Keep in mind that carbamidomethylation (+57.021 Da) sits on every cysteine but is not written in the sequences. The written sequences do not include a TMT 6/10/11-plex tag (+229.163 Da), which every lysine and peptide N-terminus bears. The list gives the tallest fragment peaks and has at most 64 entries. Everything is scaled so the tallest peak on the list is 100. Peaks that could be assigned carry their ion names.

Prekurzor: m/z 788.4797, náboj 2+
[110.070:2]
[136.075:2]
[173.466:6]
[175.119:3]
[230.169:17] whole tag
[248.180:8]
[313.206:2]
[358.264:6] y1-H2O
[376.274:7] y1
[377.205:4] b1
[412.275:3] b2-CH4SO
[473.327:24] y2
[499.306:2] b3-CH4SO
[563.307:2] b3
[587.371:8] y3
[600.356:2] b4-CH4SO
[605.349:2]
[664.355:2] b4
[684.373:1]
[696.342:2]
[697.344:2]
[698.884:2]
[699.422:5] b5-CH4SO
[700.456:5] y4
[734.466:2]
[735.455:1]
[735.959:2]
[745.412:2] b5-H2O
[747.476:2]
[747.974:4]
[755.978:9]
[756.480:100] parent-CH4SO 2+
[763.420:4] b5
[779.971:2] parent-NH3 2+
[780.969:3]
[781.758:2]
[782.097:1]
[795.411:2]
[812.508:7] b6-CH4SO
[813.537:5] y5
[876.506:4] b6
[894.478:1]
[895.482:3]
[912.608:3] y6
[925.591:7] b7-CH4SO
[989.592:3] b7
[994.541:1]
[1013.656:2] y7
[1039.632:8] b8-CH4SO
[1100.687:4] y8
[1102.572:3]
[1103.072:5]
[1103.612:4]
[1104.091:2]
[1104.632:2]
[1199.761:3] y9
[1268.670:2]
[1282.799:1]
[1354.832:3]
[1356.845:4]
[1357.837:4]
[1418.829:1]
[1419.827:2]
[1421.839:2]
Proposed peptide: M(+15.99)VSTVILNPK (99%)
Mods: oxidation on M1; Mass error: -1.5 ppm; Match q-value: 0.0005; Organism: Chaetomium thermophilum; Precursor neutral mass: 1574.945 Da

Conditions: The material is from Thermochaetoides thermophila. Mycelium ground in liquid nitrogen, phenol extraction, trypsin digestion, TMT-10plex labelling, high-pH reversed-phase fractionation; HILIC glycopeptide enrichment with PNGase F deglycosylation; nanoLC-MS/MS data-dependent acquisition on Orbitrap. Sample details: strain: CGMCC 3.17990; material: mycelium; medium: CCM medium; time: 3 days growth; temperature: 30, 50 and 55 °C mixed in one TMT set; fraction: 5. Digestion of the proteins employed trypsin. Fragmentation by HCD; spectra measured on Q Exactive Plus.